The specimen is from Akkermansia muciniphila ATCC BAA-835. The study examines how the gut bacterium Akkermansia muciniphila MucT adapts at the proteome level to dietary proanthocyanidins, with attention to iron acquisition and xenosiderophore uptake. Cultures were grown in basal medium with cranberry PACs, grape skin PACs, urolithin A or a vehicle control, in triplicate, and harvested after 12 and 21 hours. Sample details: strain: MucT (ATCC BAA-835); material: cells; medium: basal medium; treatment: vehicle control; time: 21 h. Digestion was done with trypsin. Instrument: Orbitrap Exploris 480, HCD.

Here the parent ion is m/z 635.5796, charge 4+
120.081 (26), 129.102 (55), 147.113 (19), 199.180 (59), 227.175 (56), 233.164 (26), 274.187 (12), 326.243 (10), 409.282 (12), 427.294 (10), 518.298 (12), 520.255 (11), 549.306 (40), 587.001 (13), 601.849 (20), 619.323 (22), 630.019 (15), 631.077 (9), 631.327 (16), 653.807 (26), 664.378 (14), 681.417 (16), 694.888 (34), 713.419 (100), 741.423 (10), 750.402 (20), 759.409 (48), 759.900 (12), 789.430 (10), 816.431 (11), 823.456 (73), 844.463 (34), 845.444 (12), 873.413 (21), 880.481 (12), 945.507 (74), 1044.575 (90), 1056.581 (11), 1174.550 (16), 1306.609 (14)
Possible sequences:
#1 (-17.03)-QLRPVSIANGTIPHEVYSEFGGGK (0.60)
#2 other (0.40)
Precursor neutral mass: 2538.289 Da
Annotated peaks: b9-NH3 945.51, y1-H2O 129.10, immonium F 120.08, y12++ 653.81, y17-NH3++ 873.41, y1 147.11, precursor-NH3++++ 631.33, y12 1306.61, b6 664.38, precursor-H2O++++ 631.08
Looks chimeric with: DTSLRVPSGCTGIVMDVR [z=3] - y2 274.19, y4 520.26, y5 619.32, y7 789.43, b12 1174.55